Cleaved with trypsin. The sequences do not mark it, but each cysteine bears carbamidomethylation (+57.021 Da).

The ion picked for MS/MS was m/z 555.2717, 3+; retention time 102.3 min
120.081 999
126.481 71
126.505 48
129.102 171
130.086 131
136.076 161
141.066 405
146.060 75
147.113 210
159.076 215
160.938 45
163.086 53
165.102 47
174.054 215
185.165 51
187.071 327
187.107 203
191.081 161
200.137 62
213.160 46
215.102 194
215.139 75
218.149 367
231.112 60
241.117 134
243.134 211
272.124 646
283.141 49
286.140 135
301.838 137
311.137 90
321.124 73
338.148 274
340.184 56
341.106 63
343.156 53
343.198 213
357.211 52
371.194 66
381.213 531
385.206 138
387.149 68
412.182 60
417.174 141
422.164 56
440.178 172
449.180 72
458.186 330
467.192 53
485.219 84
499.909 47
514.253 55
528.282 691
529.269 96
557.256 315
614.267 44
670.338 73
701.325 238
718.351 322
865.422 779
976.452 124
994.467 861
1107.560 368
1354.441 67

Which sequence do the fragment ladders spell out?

Precursor m/z = 555.2717, charge = 3+, neutral mass = 1662.793 Da.

y ions: C-terminus first, starting mass water plus a proton (19.018):
y1 147.113: +128.095 = K
y2 218.149: +71.036 = A
y3 381.213: +163.064 = Y
y4 528.282: +147.069 = F
y5 718.351: +190.069 = W(+3.99)
y6 865.422: +147.071 = F
y7 994.467: +129.045 = E
y8 1107.560: +113.093 = L/I
Going from the last y ion to the whole peptide (MH+): 556.24 = an unresolved gap

b ladder (N-terminus first), start = proton (1.007):
b? 187.071: +186.064 = possibly W, or A + D, or E + G (order not shown)
b? 286.140: +99.069 = V
b? 458.186: +172.046 = possibly D + G (order not shown)
b? 557.256: +99.070 = V
b? 670.338: +113.082 = L/I

Putting the steps together: <186.064>V<172.046>VLEFW(+3.99)FYAK. This is not a full sequence. L = Leu or Ile.

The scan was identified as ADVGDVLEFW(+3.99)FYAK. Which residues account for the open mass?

- AD: calculated 186.064, observed 186.064
- GD: calculated 172.048, observed 172.046
The whole peptide comes to 1662.793 Da, against 1662.793 measured.

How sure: 0.90
Fragment ions:
ion	m/z
F immonium	120.081
y1-H2O	129.102
y1-NH3	130.086
Y immonium	136.076
y1	147.113
a2	159.076
internal VL-CO	185.165
b2	187.071
internal DV-CO	187.107
y2-H2O	200.137
internal VL	213.160
internal DV	215.102
internal LE-CO	215.139
y2	218.149
internal LE	243.134
internal DVG	272.124
b3	286.140
internal FY	311.137
internal FW(+3.99)	338.148
internal VGDV	371.194
y3	381.213
internal GDVL	385.206
internal DVGD	387.149
b5-H2O	440.178
internal EFW(+3.99)-H2O	449.180
b5	458.186
internal EFW(+3.99)	467.192
internal FW(+3.99)F	485.219
y4	528.282
b6	557.256
b7	670.338
y5-NH3	701.325
y5	718.351
y6	865.422
y7-H2O	976.452
y7	994.467
y8	1107.560